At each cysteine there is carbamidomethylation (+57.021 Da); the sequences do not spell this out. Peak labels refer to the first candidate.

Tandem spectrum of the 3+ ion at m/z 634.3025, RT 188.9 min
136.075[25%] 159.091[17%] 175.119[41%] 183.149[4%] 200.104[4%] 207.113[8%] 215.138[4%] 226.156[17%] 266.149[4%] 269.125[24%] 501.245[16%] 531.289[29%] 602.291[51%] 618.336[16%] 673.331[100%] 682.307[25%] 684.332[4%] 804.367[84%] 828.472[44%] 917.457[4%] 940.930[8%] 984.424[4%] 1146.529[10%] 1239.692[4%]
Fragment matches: imm Y = 136.075; y1+ = 175.119; internal PGN = 269.125; y3+ = 501.245; y4+ = 602.291; y5+ = 673.331; b7+ = 684.332; y6+ = 804.367; y7+ = 917.457; b10+ = 984.424; y9+ = 1146.529
Rank 1: SSQPGNIANDLMATYYR
Match confidence: secure
Runners-up: none
Mods: none
Mass error: +3.8 ppm
Matched intensity: 66%
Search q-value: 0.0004
Protein match: NADH-dependent flavin oxidoreductase, Oye family (PP_2486, Q88K07)
Observed mass: 1899.886 Da
Residues the ladder does not order: S1-I7, N9-D10

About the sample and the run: Sample organism: Pseudomonas putida KT2440. The sample: strain: PaW85 (KT2440 isogenic); material: whole cells; genotype: truA deletion; medium: M9 glucose + casamino acids; time: mid-log phase. Protease for the digest: trypsin. These spectra were measured on LTQ Orbitrap XL.